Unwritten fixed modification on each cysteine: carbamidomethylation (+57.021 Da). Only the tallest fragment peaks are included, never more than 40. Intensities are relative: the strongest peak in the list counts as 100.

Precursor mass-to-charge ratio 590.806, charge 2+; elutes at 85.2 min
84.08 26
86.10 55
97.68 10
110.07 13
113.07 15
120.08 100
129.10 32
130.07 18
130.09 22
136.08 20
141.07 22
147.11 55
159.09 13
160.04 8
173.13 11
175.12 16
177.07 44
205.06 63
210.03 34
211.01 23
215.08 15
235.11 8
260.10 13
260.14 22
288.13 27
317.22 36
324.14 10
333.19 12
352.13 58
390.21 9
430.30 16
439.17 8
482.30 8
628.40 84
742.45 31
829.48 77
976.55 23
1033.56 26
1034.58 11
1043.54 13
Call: M[+15.9949]GFSNPTLGIK (0.99)
Formula: C52H85N13O16S
Intensity explained: 75%
Cleavages seen: 8 of 10
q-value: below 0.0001
Neutral mass: 1179.597 Da
Explained peaks:
  84.08 imm K-NH3
  86.10 imm L/I
  120.08 imm F
  129.10 y1-H2O
  130.09 y1-NH3
  141.07 b2-CH4SO
  147.11 y1
  177.07 a2
  205.06 b2
  235.11 FS internal
  288.13 b3-CH4SO
  317.22 y3
  324.14 a3
  352.13 b3
  430.30 y4
  439.17 b4
  482.30 PTLGI internal
  628.40 y6
  742.45 y7
  829.48 y8
  976.55 y9
  1033.56 y10

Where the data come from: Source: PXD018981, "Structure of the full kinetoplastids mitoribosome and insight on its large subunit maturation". Species in the dataset: Leishmania tarentolae and Trypanosoma cruzi cruzi. Enzyme: trypsin. Instrument for these spectra: Q Exactive.